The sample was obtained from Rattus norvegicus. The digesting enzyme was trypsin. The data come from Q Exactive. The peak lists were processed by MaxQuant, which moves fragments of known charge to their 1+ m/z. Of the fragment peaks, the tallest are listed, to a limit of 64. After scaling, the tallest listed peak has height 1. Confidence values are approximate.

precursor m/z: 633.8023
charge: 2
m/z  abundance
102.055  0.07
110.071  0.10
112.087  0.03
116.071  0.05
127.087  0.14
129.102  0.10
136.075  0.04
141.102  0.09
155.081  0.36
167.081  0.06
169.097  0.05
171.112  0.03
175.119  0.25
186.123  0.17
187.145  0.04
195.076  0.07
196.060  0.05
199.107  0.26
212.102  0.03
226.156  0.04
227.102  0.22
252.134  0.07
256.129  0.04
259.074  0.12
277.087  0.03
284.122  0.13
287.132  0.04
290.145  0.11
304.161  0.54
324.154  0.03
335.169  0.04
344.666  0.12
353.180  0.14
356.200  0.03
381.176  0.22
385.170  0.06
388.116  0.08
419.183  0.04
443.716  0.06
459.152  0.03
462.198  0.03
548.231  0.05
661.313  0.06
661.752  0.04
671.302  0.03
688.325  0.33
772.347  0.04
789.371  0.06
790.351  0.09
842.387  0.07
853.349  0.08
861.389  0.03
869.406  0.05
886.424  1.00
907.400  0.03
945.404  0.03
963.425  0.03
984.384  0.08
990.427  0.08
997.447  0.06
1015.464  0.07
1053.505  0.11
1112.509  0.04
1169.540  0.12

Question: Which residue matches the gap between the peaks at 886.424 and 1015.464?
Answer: The interval measures 129.040 and matches glutamate (E), residue mass 129.043.

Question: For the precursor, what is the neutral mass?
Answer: Taking the proton mass 1.00728 off the m/z and then multiplying by 2 gives 1265.590 Da.

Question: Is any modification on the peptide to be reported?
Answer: No modification to report.

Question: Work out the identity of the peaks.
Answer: 102.055 is imm E, 112.087 is imm R-NH3, 127.087 is a2, 141.102 is int(PA-CO), 155.081 is b2, 169.097 is int(PA), 171.112 is int(PT-CO), 175.119 is y1, 199.107 is int(PT), 227.102 is int(PE), 252.134 is b3, 284.122 is int(GPE), 287.132 is y2-NH3, 304.161 is y2, 324.154 is int(PEP), 344.666 is y6²⁺, 353.180 is a4, 381.176 is b4, 385.170 is int(PATD), 419.183 is y3, 443.716 is y8²⁺, 671.302 is y6-NH3, 688.325 is y6, 772.347 is y7-NH3, 789.371 is y7, 869.406 is y8-NH3, 886.424 is y8, 997.447 is y9-H2O, 1015.464 is y9, 1112.509 is y10, 1169.540 is y11

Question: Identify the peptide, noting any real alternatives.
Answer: PGPEPTPATDER
Chance of being right: 99%
Also possible: n/a

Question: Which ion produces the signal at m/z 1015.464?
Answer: m/z 1015.464: y9, the last 9 residues (EPTPATDER), charge 1+.

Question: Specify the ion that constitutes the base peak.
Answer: m/z 886.424 is identified as y8, representing the last 8 residues (PTPATDER), charge 1+.

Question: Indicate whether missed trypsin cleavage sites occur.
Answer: Missed cleavages: none.

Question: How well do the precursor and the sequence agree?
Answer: The mass error is +1.0 ppm, as the calculated m/z is 633.8017.